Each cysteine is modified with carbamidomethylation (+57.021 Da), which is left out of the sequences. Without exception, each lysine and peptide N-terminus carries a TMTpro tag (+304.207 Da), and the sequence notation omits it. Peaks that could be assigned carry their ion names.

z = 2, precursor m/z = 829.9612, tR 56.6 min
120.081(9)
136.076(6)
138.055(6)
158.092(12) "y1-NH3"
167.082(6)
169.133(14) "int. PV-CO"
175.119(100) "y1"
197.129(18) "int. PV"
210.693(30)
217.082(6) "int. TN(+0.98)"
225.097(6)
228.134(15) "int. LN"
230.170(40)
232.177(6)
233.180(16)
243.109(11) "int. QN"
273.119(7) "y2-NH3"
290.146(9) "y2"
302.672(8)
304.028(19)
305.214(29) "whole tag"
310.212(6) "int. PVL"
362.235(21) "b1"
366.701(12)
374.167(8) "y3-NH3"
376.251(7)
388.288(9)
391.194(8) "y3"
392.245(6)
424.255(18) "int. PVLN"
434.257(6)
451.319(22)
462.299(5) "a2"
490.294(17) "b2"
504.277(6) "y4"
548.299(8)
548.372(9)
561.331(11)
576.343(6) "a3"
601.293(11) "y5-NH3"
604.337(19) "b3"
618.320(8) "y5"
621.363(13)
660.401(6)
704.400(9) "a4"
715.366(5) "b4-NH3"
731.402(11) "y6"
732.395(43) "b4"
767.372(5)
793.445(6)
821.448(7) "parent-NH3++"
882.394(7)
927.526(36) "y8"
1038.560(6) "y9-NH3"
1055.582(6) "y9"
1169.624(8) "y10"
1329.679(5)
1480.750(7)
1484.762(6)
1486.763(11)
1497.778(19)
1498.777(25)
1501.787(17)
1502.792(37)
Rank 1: GQNQPVLNITN(+0.98)R (99%)
PTMs: deamidation on N11; Molecular formula: C64[13C]7H120N20[15N]2O23; Monoisotopic mass: 1657.9072 Da; Precursor error: +0.4 ppm; Matched intensity: 54%; Cleavages seen: 10 of 11; Protein match: Carbamoyl-phosphate synthase [ammonia], mitochondrial (Cps1, P07756); Position in protein: 317-328; Neutral mass: 1657.908 Da

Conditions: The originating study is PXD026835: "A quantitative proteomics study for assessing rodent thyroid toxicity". Taxonomy: Rattus norvegicus. Proteolysis was carried out with trypsin. Fragmentation was carried out by HCD, with Q Exactive HF as the instrument.